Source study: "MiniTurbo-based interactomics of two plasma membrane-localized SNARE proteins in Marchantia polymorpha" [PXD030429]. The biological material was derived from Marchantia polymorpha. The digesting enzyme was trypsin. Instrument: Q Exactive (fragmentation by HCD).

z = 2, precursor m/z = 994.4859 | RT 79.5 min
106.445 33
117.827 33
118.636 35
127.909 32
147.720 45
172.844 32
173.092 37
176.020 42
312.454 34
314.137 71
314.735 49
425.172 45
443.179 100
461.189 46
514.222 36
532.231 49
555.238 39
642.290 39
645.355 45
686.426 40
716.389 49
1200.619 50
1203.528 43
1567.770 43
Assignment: (+42.01)-STTEAQQADLNAAAADLQK
Reliability: 90%
Modified residues: acetylation on the N-terminus
Chemical formula: C81H134N24O34
Theoretical neutral mass: 1986.9494 Da
Precursor mass error: +3.9 ppm
Explained intensity: 42%
Bonds covered: 5 of 18
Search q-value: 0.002
Residues whose order the peaks leave open: S1-E4, A8-A12, A14-K19
Identified fragments:
b3-H2O: 314.137
b4-H2O: 443.179
b4: 461.189
b5-H2O: 514.222
b5: 532.231
y6: 645.355
y7: 716.389
y12: 1200.619